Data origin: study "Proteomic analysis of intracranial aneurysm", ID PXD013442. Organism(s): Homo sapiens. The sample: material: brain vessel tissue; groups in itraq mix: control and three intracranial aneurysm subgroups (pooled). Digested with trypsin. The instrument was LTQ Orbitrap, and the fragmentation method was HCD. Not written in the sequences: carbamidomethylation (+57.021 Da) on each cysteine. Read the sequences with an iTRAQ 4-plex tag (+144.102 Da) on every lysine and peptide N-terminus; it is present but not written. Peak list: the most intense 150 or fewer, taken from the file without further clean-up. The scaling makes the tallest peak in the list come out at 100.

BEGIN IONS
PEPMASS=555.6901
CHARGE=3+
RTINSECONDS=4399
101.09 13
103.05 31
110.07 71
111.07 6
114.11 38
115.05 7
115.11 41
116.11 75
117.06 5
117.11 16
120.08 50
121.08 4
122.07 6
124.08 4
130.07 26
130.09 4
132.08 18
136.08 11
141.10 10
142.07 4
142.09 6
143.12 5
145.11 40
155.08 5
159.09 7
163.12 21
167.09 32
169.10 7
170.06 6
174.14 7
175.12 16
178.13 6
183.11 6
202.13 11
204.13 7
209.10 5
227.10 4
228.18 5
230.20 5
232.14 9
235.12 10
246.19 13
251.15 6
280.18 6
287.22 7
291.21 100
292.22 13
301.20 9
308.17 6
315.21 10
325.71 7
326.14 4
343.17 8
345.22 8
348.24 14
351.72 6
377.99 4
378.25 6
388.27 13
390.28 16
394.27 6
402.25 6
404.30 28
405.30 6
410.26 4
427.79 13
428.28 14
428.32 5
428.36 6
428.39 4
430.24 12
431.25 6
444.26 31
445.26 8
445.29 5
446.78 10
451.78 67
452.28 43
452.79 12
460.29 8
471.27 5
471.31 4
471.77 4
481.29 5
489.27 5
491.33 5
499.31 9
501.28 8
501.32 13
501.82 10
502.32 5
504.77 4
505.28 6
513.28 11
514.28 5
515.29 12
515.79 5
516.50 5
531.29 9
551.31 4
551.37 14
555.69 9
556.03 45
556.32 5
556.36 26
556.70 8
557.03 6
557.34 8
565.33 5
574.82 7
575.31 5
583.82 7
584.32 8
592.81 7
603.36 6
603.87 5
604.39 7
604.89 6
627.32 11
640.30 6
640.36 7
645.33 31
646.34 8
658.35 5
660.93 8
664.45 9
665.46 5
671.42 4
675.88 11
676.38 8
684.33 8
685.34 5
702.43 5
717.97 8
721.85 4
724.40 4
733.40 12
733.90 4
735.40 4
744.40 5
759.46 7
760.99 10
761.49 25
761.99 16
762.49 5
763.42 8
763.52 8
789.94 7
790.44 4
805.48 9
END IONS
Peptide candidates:
1. SLLGKDVLFLK: 99%
PTMs: only the fixed ones
Molecular formula: C71[13C]9H137N16[15N]3O18
Precursor mass error: -7.0 ppm
Share of listed intensity explained: 36%
Cleavages seen: 9 of 10
Precursor neutral mass: 1664.048 Da
Peak assignments:
114.11 → tag reporter
115.11 → tag reporter
116.11 → tag reporter
117.11 → tag reporter
120.08 → imm. F
121.08 → imm. F 13C
145.11 → whole tag
232.14 → b_1
291.21 → y_1
292.22 → y_1 13C
345.22 → b_2
394.27 → b_5++
404.30 → y_2
405.30 → y_2 13C
445.26 → internal GKD
451.78 → b_6++
452.28 → b_6++ 13C
452.79 → b_6++ 13C2
501.32 → b_7++
501.82 → b_7++ 13C
502.32 → b_7++ 13C2
551.37 → y_3
555.69 → precursor+++
604.39 → y_8++
604.89 → y_8++ 13C
660.93 → y_9++
664.45 → y_4
665.46 → y_4 13C
763.52 → y_5